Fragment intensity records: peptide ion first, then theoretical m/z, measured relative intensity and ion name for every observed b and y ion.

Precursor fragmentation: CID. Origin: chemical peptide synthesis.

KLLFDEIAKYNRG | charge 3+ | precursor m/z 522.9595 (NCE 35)
242.186 1 b2
319.174 3 y5++
346.183 3 y3
355.270 4 b3
411.235 10 y7++
475.756 18 y8++
509.247 15 y4
533.270 3 y9++
606.804 23 y10++
617.366 5 b5
637.342 6 y5
663.346 49 y11++
708.379 6 y6
719.888 100 y12++
746.408 5 b6
821.463 2 y7
859.492 2 b7
930.529 3 b8

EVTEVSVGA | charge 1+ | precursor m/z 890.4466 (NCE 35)
330.166 9 b3
432.245 4 y5
459.209 7 b4
558.277 33 b5
645.309 27 b6
662.336 7 y7
744.377 100 b7
801.399 40 b8

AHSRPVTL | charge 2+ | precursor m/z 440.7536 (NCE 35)
132.102 2 y1
209.103 57 b2
233.150 11 y2
275.148 1 b5++
296.135 4 b3
324.682 11 b6++
375.206 51 b7++
405.235 45 y7++
429.271 9 y4
452.236 9 b4
585.372 9 y5
648.358 15 b6
672.404 100 y6
749.405 3 b7

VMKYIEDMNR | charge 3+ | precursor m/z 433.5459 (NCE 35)
231.116 5 b2
268.118 3 y4++
289.162 6 y2
332.640 1 y5++
359.211 2 b3
382.704 7 b6++
420.202 7 y3
535.229 100 y4
600.281 65 y9++
635.359 3 b5
664.272 6 y5
764.401 2 b6
940.419 2 y7

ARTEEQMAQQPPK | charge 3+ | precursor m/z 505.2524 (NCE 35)
228.146 1 b2
244.166 5 y2
294.143 2 b5++
299.171 4 y5++
334.690 16 y6++
341.218 69 y3
358.172 29 b6++
400.210 19 y7++
423.692 55 b7++
458.236 5 b4
459.211 100 b8++
464.239 7 y8++
469.277 20 y4
523.240 20 b9++
528.761 1 y9++
587.278 70 b5
597.336 67 y5
635.796 10 b11++
643.806 1 y11++
668.373 48 y6
684.322 8 b12++
715.337 26 b6
799.413 19 y7
846.377 12 b7
917.415 5 b8

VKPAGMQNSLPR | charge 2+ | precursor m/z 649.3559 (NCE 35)
228.171 3 b2
272.172 3 y2
535.774 100 y10++
586.331 2 y5
599.822 4 y11++
714.389 3 y6
845.430 1 y7
902.451 7 y8
973.488 2 y9
1026.540 2 b10
1070.541 49 y10

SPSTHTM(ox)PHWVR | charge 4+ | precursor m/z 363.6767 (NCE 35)
175.119 2 y1
185.092 9 b2
230.637 6 y3++
255.619 1 b5++
272.124 1 b3
274.187 4 y2
306.143 2 b6++
314.825 2 y7+++
331.480 6 b9+++
347.693 32 y5++
394.194 5 y9+++
421.211 2 y6++
423.205 100 y10+++
426.529 8 b11+++
428.187 4 b8++
455.556 94 y11+++
460.267 8 y3
471.734 8 y7++
496.716 4 b9++
540.264 4 y8++
590.788 1 y9++
639.290 2 b11++
694.378 1 y5

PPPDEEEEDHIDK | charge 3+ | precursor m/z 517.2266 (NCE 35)
195.113 8 b2
256.645 11 y4++
262.140 11 y2
314.158 11 y5++
375.224 11 y3
378.680 5 y6++
407.193 17 b4
443.201 11 y7++
507.722 22 y8++
512.283 5 y4
536.235 19 b5
572.244 6 y9++
588.228 22 b10++
627.310 17 y5
629.757 6 y10++
644.770 9 b11++
665.278 23 b6
678.284 100 y11++
702.284 84 b12++
726.810 67 y12++
756.352 14 y6
794.320 9 b7
885.395 8 y7
923.363 3 b8
1014.437 2 y8
1038.390 6 b9

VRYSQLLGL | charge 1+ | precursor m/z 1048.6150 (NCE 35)
415.292 3 y4
419.240 10 b3
506.272 21 b4
543.350 2 y5
630.382 6 y6
634.331 32 b5
747.415 38 b6
793.445 3 y7
860.499 53 b7
917.520 100 b8
949.547 10 y8

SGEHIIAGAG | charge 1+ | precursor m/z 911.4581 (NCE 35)
411.162 3 b4
524.246 24 b5
637.330 29 b6
638.362 7 y7
708.367 51 b7
765.389 22 b8
767.405 1 y8
836.426 100 b9

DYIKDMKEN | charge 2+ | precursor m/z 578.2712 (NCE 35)
260.642 2 b4++
262.103 4 y2
279.098 36 b2
382.684 8 y6++
390.198 7 y3
392.182 11 b3
439.226 23 y7++
512.244 42 b8++
520.277 8 b4
521.239 100 y4
635.304 26 b5
636.266 46 y5
764.361 63 y6
766.344 14 b6
877.445 21 y7
894.439 14 b7
1023.482 6 b8

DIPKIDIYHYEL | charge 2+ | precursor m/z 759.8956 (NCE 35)
424.208 3 y3
454.266 4 b4
548.295 12 b9++
561.267 7 y4
567.350 10 b5
597.314 2 y9++
629.827 10 b10++
645.840 100 y10++
682.377 5 b6
694.348 36 b11++
702.382 19 y11++
724.330 9 y5
795.461 2 b7
837.414 7 y6
952.441 9 y7
958.524 4 b8
1065.525 11 y8
1095.583 8 b9
1193.620 2 y9
1258.647 2 b10
1290.673 8 y10

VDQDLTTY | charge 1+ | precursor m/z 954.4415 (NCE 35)
343.161 3 b3
384.177 2 y3
458.188 12 b4
497.261 5 y4
571.272 70 b5
612.288 5 y5
672.320 72 b6
740.346 12 y6
773.368 100 b7
855.373 8 y7